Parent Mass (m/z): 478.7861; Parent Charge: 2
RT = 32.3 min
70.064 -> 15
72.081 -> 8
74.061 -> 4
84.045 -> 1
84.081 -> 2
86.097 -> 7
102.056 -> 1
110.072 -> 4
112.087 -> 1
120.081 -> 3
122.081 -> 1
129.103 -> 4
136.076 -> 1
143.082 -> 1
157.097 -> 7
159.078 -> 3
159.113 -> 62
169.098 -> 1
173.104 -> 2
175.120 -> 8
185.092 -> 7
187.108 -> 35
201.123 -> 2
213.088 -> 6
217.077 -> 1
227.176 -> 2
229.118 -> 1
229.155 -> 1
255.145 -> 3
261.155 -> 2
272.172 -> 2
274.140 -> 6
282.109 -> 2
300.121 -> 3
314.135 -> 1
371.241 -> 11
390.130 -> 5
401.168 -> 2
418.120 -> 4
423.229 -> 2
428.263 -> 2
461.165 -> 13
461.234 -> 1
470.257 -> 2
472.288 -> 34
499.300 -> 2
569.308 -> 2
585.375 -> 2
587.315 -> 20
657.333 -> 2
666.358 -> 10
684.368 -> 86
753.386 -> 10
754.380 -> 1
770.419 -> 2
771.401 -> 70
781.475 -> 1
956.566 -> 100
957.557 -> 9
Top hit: SAGRITVPR [0.99]
Elemental formula: C40H73N15O12
Calculated mass: 955.5563 Da
Explained intensity: 33%
From protein: Transcription initiation factor TFIID subunit 9 (TAF9, Q16594)
Protein positions: 139-147
Organism: Homo sapiens
Neutral mass: 955.558 Da
Ion assignments: 175.12 = y1, 272.17 = y2, 371.24 = y3, 472.29 = y4, 585.38 = y5, 159.08 = b2, 255.15 = y2-NH3, 781.48 = y7-NH3, 569.31 = b6-NH3, 956.57 = parent, 70.06 = imm(P), 72.08 = imm(V), 74.06 = imm(T), 86.10 = imm(L/I), 112.09 = imm(R-NH3)

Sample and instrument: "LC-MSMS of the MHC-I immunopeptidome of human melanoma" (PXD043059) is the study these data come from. Taxon: Homo sapiens. Sample conditions: extract: MHC class I immunoprecipitated peptides. A protease was not used on the sample before the peptides were measured. MS used: orbitrap.